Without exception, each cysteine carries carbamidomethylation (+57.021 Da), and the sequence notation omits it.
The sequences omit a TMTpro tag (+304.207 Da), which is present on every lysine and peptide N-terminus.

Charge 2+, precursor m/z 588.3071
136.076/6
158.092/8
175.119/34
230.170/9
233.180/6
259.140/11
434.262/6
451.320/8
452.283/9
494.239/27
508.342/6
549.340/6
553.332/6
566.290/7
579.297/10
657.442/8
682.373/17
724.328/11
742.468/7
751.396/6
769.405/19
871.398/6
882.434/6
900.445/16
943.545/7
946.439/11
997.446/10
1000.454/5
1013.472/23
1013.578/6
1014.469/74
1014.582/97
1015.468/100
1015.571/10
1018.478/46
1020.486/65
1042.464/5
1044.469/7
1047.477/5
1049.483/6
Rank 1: FTESMTR
Match probability: 99%
Lower-ranked matches: -
PTMs: only the fixed ones; Formula: C44[13C]7H83N11[15N]2O16S; Calculated mass: 1174.5977 Da; Precursor mass error: +1.7 ppm; Matched intensity: 25%; Bonds covered: 6 of 6; Protein match: Asc-type amino acid transporter 1 (Slc7a10, P63115); Location: 485-491; Observed mass: 1174.600 Da; Residues whose order the peaks leave open: none
Marked peaks: 158.092 y1-17, 175.119 y1, 259.140 y2-17, 452.283 b1, 494.239 y4, 553.332 b2, 579.297 prec-18^2, 682.373 b3, 724.328 y6, 751.396 b4-18, 769.405 b4, 882.434 b5-18, 900.445 b5

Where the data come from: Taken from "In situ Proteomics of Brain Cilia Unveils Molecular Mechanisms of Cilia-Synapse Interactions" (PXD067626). Taxon: Mus musculus. Experimental condition: extract: streptavidin-enriched biotinylated proteins; fraction: fraction 5. Protein digestion was performed with trypsin. Fragmentation method: HCD.